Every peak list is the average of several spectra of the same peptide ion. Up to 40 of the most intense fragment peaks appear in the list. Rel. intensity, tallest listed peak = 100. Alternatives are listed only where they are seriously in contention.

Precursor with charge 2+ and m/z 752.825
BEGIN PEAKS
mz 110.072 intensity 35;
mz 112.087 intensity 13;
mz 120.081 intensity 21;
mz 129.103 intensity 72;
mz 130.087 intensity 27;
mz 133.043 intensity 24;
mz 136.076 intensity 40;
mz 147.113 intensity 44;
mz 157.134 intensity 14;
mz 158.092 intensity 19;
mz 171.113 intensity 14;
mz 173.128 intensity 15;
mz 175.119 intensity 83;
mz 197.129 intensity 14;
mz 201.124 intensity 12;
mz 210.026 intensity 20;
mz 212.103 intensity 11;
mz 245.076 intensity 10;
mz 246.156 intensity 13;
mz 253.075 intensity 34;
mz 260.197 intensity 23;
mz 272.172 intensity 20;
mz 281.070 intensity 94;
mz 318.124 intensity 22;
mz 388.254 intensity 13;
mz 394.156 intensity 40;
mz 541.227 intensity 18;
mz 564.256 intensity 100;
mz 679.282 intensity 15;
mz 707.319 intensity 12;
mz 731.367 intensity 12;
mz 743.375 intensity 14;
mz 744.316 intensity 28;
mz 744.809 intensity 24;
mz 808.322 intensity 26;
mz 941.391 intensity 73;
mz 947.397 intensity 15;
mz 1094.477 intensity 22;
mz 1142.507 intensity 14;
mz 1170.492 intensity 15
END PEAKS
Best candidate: C(+39.99)HLFREDGTAC(+57.02)R
Match probability: 0.99
Modifications: cyclised carbamidomethylation on C1 and carbamidomethylation on C11 | Calculated monoisotopic mass: 1503.6347 Da | Cleavages seen: 8 of 11 | Protein's organism: Escherichia coli | Order not shown by the fragments: C1-H2, G8-A10
Assignments:
BEGIN PEAKS
mz 110.072 intensity 35 <H immonium>;
mz 112.087 intensity 13 <R-NH3 immonium>;
mz 120.081 intensity 21 <F immonium>;
mz 129.103 intensity 72 <?>;
mz 130.087 intensity 27 <?>;
mz 133.043 intensity 24 <C(cam) immonium>;
mz 136.076 intensity 40 <?>;
mz 147.113 intensity 44 <?>;
mz 157.134 intensity 14 <?>;
mz 158.092 intensity 19 <y_1-NH3>;
mz 171.113 intensity 14 <?>;
mz 173.128 intensity 15 <?>;
mz 175.119 intensity 83 <y_1>;
mz 197.129 intensity 14 <?>;
mz 201.124 intensity 12 <?>;
mz 210.026 intensity 20 <?>;
mz 212.103 intensity 11 <?>;
mz 245.076 intensity 10 <int ED>;
mz 246.156 intensity 13 <?>;
mz 253.075 intensity 34 <a_2>;
mz 260.197 intensity 23 <?>;
mz 272.172 intensity 20 <?>;
mz 281.070 intensity 94 <b_2>;
mz 318.124 intensity 22 <y_2-NH3>;
mz 388.254 intensity 13 <?>;
mz 394.156 intensity 40 <b_3>;
mz 541.227 intensity 18 <b_4>;
mz 564.256 intensity 100 <y_5>;
mz 679.282 intensity 15 <y_6>;
mz 707.319 intensity 12 <?>;
mz 731.367 intensity 12 <?>;
mz 743.375 intensity 14 <?>;
mz 744.316 intensity 28 <precursor-NH3++>;
mz 744.809 intensity 24 <precursor-NH3++ M+1>;
mz 808.322 intensity 26 <y_7>;
mz 941.391 intensity 73 <b_7>;
mz 947.397 intensity 15 <y_8-NH3>;
mz 1094.477 intensity 22 <y_9-NH3>;
mz 1142.507 intensity 14 <a_10>;
mz 1170.492 intensity 15 <b_10>
END PEAKS

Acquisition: The biological material was derived from Escherichia coli. Fragmentation by HCD.